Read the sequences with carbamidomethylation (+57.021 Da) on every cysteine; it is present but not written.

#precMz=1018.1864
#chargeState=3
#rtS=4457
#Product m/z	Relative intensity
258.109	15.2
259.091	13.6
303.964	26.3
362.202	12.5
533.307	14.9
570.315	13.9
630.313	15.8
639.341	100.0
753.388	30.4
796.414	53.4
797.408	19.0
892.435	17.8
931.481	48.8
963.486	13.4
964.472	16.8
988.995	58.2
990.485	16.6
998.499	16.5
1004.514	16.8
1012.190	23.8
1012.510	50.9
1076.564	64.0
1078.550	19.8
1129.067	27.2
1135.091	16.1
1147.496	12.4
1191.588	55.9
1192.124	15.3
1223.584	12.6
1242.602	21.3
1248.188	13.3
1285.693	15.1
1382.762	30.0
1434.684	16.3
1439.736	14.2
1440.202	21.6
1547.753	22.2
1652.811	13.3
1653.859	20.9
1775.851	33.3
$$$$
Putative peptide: VGWARPELRPDVELGADDLAYVFNGHR (0.90)
Mods: none
Formula: C137H206N40O40
Monoisotopic mass: 3051.5315 Da
Error: +1.9 ppm
Bond coverage: 12 of 26
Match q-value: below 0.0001
Residues whose order the peaks leave open: V1-R5, P6-E7, L8-R9, P10-D11, V12-E13, G15-D17, Y21-V22, F23-H26
Fragment ions: {"y5": 630.313, "y7": 892.435, "y8": 963.486, "y9": 1076.564, "y10": 1191.588, "y13": 1434.684, "y14": 1547.753, "y16": 1775.851, "y20++": 1129.067, "b5": 570.315, "b7": 796.414, "b9++": 533.307, "b11++": 639.341, "b13++": 753.388, "b17++": 931.481, "b18++": 988.995, "b26++": 1439.736, "y25-NH3++": 1440.202, "precursor-H2O+++": 1012.190, "precursor-NH3+++": 1012.510}

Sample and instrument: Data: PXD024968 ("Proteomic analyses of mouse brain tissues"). Material from Mus musculus was analysed. Enzymatic digestion was performed using trypsin. Spectra were acquired by HCD fragmentation; the instrument was Q Exactive HF.